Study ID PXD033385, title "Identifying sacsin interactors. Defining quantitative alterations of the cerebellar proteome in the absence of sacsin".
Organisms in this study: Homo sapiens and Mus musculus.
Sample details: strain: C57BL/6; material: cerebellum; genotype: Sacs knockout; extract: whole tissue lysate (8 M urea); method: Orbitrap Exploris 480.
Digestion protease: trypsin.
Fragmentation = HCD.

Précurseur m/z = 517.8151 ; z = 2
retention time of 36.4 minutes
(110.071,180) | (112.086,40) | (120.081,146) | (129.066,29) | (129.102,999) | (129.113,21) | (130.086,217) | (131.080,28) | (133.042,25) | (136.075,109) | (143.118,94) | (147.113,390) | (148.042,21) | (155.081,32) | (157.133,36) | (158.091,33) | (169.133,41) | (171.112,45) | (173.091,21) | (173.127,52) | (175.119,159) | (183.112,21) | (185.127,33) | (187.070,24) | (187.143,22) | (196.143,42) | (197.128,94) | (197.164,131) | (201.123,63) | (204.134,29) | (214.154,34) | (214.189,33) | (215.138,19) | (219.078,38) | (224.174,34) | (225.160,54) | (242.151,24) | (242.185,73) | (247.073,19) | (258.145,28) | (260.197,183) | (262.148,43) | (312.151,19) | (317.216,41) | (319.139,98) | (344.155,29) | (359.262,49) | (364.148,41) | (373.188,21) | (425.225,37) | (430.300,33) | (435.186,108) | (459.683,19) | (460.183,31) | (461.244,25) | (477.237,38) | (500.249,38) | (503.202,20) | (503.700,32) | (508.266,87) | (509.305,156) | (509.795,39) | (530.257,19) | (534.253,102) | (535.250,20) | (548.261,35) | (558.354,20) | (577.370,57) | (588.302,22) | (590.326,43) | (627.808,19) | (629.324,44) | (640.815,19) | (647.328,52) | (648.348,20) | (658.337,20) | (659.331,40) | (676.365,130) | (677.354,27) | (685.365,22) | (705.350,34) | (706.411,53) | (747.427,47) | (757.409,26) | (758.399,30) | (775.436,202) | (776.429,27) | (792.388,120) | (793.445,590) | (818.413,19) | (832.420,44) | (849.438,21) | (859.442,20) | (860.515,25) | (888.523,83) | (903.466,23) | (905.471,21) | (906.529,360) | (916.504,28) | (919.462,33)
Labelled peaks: imm. F 120.081, y1-H2O 129.102, y1-NH3 130.086, int. AV-CO 143.118, y1 147.113, int. AV 171.112, int. LS-CO 173.127, int. LS-H2O 183.112, int. LS 201.123, a2 214.189, b2-H2O 224.174, b2-NH3 225.160, b2 242.185, y2 260.197, y3 359.262, int. SEF 364.148, y4 430.300, int. SEFA 435.186, int. LSEF 477.237, prec-NH3^2 509.305, y5 577.370, b5-NH3 588.302, b6 676.365, y6 706.411, b7 775.436, y7 793.445, b8 888.523, y8 906.529
Sequences that fit:
1) KLSEFAVLK	99%
Monoisotopic mass: 1033.6172 Da; Mass error: -1.5 ppm; Explained intensity: 60%; Bond coverage: 8 of 8; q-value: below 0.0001; From protein: Nesprin-1 (Syne1, Q6ZWR6); Observed mass: 1033.616 Da